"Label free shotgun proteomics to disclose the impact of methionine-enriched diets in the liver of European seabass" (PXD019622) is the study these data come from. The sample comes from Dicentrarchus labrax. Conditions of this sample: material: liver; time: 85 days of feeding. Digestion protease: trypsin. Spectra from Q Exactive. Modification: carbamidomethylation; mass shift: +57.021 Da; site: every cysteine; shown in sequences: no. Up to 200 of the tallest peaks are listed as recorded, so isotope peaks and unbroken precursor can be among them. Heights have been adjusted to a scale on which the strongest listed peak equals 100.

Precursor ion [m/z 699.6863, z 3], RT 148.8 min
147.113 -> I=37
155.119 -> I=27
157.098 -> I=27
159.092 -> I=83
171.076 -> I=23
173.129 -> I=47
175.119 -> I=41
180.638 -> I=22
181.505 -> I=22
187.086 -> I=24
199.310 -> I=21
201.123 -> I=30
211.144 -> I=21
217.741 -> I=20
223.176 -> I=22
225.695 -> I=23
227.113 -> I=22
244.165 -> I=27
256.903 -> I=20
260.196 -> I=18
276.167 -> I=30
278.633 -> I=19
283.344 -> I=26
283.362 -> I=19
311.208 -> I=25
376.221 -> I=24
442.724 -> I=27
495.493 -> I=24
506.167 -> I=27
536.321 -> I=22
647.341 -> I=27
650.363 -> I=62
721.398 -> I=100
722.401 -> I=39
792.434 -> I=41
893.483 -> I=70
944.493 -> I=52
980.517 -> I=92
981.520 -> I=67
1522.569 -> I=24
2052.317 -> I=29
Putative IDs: {"VGSITDGMGWLSTAANFLTR": 0.90}
Monoisotopic mass: 2096.0361 Da
Precursor mass error: +0.5 ppm
Intensity explained: 53%
Bond coverage: 9 of 19
Source protein: Armadillo repeat-containing protein 1 (ARMC1, E6ZIQ9)
Protein positions: 253-272
Taxon: Dicentrarchus labrax
Precursor neutral mass: 2096.037 Da
Order not fixed by the main ion series: V1-G2, S3-L11, F17-L18
Ion assignments:
- y1, 175.119
- y2, 276.167
- y4, 536.321
- y5, 650.363
- y6, 721.398
- y7, 792.434
- y8, 893.483
- y9, 980.517
- b2, 157.098
- int. SI-CO, 173.129
- int. SI, 201.123
- Imm-W, 159.092
- y6 isotope, 722.401
- y9 isotope, 981.520